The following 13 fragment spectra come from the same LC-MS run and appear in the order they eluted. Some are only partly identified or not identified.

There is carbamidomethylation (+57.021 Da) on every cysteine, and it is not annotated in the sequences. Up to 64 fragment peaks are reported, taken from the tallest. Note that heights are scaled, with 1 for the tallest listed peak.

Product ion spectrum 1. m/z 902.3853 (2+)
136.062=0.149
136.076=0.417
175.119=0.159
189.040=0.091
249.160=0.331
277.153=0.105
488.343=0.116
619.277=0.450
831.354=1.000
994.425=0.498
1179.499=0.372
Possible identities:
* YLNSM[Oxidation]GQYPDNTNDR [fairly confident]
Monoisotopic mass: 1802.7530 Da
Cleavages seen: 6 of 14
Peak annotations: 136.076 is Imm-Y | 175.119 is y1 | 249.160 is a2 | 277.153 is b2 | 619.277 is y5 | 831.354 is y7 | 994.425 is y8 | 1179.499 is y10

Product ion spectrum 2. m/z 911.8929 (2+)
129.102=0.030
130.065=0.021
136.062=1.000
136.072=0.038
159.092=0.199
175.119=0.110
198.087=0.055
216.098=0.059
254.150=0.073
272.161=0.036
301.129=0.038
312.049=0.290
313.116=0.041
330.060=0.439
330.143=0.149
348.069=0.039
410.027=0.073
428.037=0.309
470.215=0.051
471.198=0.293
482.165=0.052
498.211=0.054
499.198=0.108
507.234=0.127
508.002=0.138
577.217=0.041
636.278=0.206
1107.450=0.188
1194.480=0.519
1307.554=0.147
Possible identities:
* QSNWLSGQNGDEGGSMR [confident]
Monoisotopic mass: 1821.7700 Da
Cleavages seen: 8 of 16
Peak annotations: 159.092 is Imm-W | 175.119 is y1 | 198.087 is b2-H2O | 216.098 is b2 | 313.116 is b3-NH3 | 330.143 is b3 | 498.211 is b4-H2O | 499.198 is b4-NH3 | 507.234 is y5 | 636.278 is y6 | 1107.450 is y11 | 1194.480 is y12 | 1307.554 is y13

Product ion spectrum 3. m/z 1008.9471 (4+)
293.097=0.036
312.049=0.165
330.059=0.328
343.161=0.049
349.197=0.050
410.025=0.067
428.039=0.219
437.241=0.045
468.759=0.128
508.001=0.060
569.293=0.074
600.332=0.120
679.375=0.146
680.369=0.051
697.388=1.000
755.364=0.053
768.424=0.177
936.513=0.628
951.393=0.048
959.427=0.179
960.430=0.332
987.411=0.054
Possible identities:
* NDLGM[Oxidation]STDTAEEEAEQQDNGQSSTGGTGQAAPAAPPELNK [tentative]
Peak annotations: 343.161 is b3 | 349.197 is y6++ | 437.241 is internal-PPEL | 468.759 is y9++ | 600.332 is y5 | 679.375 is y6-H2O | 697.388 is y6 | 768.424 is y7 | 936.513 is y9

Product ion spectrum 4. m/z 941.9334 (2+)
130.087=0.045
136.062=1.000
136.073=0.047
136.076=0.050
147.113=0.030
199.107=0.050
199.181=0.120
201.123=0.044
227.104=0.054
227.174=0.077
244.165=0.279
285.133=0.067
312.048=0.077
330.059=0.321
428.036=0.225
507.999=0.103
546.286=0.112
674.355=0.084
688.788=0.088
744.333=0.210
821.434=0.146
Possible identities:
* IIAPEGS[Phospho]ENAFQTSNPK [leaning]
* IIAPEGSENAFQTS[Phospho]NPK [doubtful]
Same sequence; the site is what is uncertain.
Peak annotations for the leading candidate: 130.087 is y1-NH3 | 147.113 is y1 | 199.181 is a2 | 227.174 is b2 | 244.165 is y2 | 546.286 is y5 | 674.355 is y6 | 744.333 is y14-H3PO4++

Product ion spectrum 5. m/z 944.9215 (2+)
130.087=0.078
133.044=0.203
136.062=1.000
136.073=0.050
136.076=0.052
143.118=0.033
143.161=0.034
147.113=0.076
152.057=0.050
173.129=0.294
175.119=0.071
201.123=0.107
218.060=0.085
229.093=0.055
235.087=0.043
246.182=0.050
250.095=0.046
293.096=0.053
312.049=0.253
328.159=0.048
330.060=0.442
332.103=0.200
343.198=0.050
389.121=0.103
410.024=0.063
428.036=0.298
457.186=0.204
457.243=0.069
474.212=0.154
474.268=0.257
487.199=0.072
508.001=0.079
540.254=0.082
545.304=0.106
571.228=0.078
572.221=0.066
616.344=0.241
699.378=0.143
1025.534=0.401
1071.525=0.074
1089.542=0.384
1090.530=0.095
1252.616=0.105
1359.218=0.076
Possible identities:
* TVCGNGIGS[Phospho]SLM[Oxidation]AANNVK [tentative]
* TVCGNGIGSS[Phospho]LM[Oxidation]AANNVK [doubtful]
Same sequence; the site is what is uncertain.
Peak annotations for the leading candidate: 130.087 is y1-NH3 | 133.044 is Imm-C(cam) | 147.113 is y1 | 173.129 is a2 | 201.123 is b2 | 229.093 is internal-GNG | 246.182 is y2 | 328.159 is internal-NNV | 332.103 is internal-CGN | 343.198 is y3-NH3 | 389.121 is internal-CGNG | 457.243 is y4-NH3 | 474.268 is y4 | 545.304 is y5 | 571.228 is b6-H2O | 616.344 is y6 | 699.378 is y7-CH4SO | 1089.542 is y11-H3PO4

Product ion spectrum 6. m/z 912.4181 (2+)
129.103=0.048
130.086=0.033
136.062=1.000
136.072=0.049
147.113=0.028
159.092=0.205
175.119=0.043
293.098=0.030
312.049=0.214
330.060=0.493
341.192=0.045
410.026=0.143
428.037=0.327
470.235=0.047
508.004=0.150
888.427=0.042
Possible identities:
* AEWSGEYISPYAEHGK [fairly confident]
Monoisotopic mass: 1822.8162 Da
Cleavages seen: 4 of 15
Peak annotations: 129.103 is y1-H2O | 130.086 is y1-NH3 | 147.113 is y1 | 159.092 is Imm-W | 341.192 is y3 | 470.235 is y4 | 888.427 is y8

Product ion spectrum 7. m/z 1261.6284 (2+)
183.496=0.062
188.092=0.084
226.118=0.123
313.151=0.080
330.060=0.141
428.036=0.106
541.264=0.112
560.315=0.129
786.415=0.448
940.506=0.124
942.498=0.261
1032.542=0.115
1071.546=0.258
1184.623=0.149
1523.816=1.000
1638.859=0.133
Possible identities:
* NSGAEPQSLDPNKIEGVPEANISR [fairly confident]
Monoisotopic mass: 2521.2409 Da
Cleavages seen: 8 of 23
Peak annotations: 226.118 is internal-PQ | 313.151 is internal-PQS | 541.264 is internal-PQSLD | 560.315 is y5 | 786.415 is y7 | 942.498 is y9 | 1032.542 is y19++ | 1071.546 is y10 | 1184.623 is y11 | 1523.816 is y14 | 1638.859 is y15

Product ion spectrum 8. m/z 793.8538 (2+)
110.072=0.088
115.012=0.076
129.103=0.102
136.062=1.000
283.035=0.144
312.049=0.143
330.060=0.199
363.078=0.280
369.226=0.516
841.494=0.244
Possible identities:
* M[Oxidation]Y[Phospho]PEEPVYLPPR [tentative]
Peak annotations: 363.078 is a2 | 369.226 is y3 | 841.494 is y7

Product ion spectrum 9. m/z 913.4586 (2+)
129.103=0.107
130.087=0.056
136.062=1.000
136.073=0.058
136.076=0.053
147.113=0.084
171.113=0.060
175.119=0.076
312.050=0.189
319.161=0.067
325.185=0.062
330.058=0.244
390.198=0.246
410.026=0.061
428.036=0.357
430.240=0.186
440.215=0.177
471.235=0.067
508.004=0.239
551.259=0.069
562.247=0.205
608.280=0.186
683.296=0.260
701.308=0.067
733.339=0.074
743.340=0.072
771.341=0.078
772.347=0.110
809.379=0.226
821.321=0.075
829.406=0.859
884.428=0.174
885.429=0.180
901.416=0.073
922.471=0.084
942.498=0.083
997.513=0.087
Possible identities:
* GLNEHGYIIPGLGDAGDK [confident]
Monoisotopic mass: 1824.9006 Da
Cleavages seen: 10 of 17
Peak annotations: 129.103 is y1-H2O | 130.087 is y1-NH3 | 136.076 is Imm-Y | 147.113 is y1 | 171.113 is b2 | 319.161 is y3 | 325.185 is internal-PGLG | 390.198 is y4 | 440.215 is internal-PGLGD | 471.235 is internal-HGYI | 551.259 is b5 | 562.247 is y6 | 608.280 is b6 | 771.341 is b7 | 829.406 is y9 | 884.428 is b8 | 885.429 is b8 iso1 | 942.498 is y10 | 997.513 is b9

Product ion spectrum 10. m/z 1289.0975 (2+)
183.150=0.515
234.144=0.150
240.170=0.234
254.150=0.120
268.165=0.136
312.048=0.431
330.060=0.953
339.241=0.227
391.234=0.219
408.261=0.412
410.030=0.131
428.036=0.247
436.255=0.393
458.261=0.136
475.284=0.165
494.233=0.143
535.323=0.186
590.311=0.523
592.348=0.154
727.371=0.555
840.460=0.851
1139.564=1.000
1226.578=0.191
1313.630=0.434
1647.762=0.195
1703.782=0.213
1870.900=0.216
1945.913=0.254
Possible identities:
* VGPIS[Phospho]VGPSGGEFSSPSDLHDQLSK [fairly confident]
* VGPISVGPS[Phospho]GGEFSSPSDLHDQLSK [doubtful]
Same sequence; the site is what is uncertain.
Monoisotopic mass: 2576.1796 Da
Cleavages seen: 9 of 24
Peak annotations for the leading candidate: 234.144 is y2 | 254.150 is b3 | 268.165 is internal-GPI | 436.255 is b5-H3PO4 | 458.261 is y4-NH3 | 475.284 is y4 | 494.233 is internal-LHDQ | 535.323 is b6-H3PO4 | 590.311 is y5 | 592.348 is b7-H3PO4 | 727.371 is y6 | 840.460 is y7 | 1139.564 is y10 | 1313.630 is y12 | 1703.782 is y16

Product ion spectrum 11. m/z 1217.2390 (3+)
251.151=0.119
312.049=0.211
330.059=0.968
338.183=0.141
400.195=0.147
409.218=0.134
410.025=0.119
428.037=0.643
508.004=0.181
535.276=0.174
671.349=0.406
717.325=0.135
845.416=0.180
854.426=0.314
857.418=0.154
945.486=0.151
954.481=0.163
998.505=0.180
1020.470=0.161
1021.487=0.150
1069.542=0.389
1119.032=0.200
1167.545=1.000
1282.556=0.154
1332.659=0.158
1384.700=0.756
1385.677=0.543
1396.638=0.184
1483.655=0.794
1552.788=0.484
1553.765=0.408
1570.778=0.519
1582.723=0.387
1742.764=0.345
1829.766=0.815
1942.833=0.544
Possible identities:
* ENRPGYPAIAISDVSHLSCVSNDFGYEYVFSR [confident]
Monoisotopic mass: 3648.6943 Da
Cleavages seen: 17 of 31
Peak annotations: 251.151 is internal-HL | 338.183 is internal-SHL | 400.195 is b3 | 409.218 is y3 | 535.276 is b10++ | 671.349 is y5 | 717.325 is b6 | 845.416 is b16-H2O++ | 854.426 is b16++ | 945.486 is b18-H2O++ | 954.481 is b18++ | 998.505 is b9 | 1020.470 is y8 | 1069.542 is b10 | 1119.032 is b21-NH3++ | 1167.545 is y9 | 1282.556 is y10 | 1384.700 is b13 | 1396.638 is y11 | 1483.655 is y12 | 1552.788 is b15-H2O | 1553.765 is b15-NH3 | 1570.778 is b15 | 1582.723 is y13 | 1742.764 is y14 | 1829.766 is y15 | 1942.833 is y16

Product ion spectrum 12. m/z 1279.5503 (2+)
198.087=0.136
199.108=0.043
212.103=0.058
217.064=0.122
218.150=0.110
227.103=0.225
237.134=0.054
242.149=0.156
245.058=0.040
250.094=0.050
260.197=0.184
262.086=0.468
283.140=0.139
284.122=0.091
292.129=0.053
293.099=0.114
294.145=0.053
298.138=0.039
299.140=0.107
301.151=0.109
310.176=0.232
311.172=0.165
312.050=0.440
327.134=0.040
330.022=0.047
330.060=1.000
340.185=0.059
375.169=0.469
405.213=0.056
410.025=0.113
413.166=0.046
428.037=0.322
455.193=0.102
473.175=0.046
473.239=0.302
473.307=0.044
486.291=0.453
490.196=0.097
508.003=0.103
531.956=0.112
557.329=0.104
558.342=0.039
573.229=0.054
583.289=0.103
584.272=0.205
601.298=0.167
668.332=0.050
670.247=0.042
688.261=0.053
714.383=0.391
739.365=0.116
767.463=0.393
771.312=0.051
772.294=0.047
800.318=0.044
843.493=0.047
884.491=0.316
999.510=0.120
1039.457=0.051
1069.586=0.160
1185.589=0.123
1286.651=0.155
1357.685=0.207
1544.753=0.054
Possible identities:
* M[Oxidation]NIDTDT[Phospho]QWATWDGILQYYK [tentative]
* M[Oxidation]NIDT[Phospho]DTQWATWDGILQYYK [tentative]
Same sequence; the site is what is uncertain.
Peak annotations for the leading candidate: 198.087 is b2-CH4SO | 245.058 is b2-NH3 | 262.086 is b2 | 310.176 is y2 | 311.172 is b3-CH4SO | 375.169 is b3 | 405.213 is internal-LQY | 455.193 is internal-QYY | 473.175 is b4-NH3 | 473.239 is y3 | 490.196 is b4 | 573.229 is b5-H2O | 583.289 is y4-H2O | 584.272 is y4-NH3 | 601.298 is y4 | 688.261 is b6-H2O | 714.383 is y5 | 884.491 is y7 | 999.510 is y8 | 1185.589 is y9 | 1286.651 is y10 | 1357.685 is y11

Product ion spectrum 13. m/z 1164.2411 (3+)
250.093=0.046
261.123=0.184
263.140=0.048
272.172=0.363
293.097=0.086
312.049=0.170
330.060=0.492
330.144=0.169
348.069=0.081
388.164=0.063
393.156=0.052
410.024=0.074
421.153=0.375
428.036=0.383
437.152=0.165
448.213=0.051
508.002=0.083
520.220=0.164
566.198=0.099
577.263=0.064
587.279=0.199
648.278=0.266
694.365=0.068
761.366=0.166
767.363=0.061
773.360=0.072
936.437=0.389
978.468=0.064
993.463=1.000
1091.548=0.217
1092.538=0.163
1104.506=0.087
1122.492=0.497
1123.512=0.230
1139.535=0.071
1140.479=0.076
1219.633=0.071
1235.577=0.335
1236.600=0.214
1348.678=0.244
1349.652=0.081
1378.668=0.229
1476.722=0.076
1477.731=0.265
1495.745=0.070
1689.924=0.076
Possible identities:
* DADGNVLVHGIFASVPYCVQLLEGPYVETDGR [fairly confident]
Monoisotopic mass: 3489.6875 Da
Cleavages seen: 11 of 31
Peak annotations: 261.123 is internal-PY | 263.140 is internal-YV | 330.144 is y3-NH3 | 388.164 is internal-CVQ | 421.153 is internal-PYC | 448.213 is y4 | 520.220 is internal-VPYC | 577.263 is y5 | 648.278 is internal-PYCVQ | 761.366 is internal-PYCVQL | 767.363 is b8-NH3 | 936.437 is y8 | 978.468 is b10 | 993.463 is y9 | 1091.548 is b11 | 1104.506 is y10-H2O | 1122.492 is y10 | 1235.577 is y11 | 1348.678 is y12 | 1378.668 is b14-H2O | 1476.722 is y13 | 1477.731 is b15-H2O | 1495.745 is b15

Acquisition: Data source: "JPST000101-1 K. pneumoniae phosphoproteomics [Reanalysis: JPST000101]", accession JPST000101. Sample from Klebsiella pneumoniae. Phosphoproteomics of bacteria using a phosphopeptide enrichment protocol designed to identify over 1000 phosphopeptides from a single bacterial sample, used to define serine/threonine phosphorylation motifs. Sample details: extract: phosphopeptide enrichment. Digested with trypsin. Acquisition instrument: TripleTOF 5600.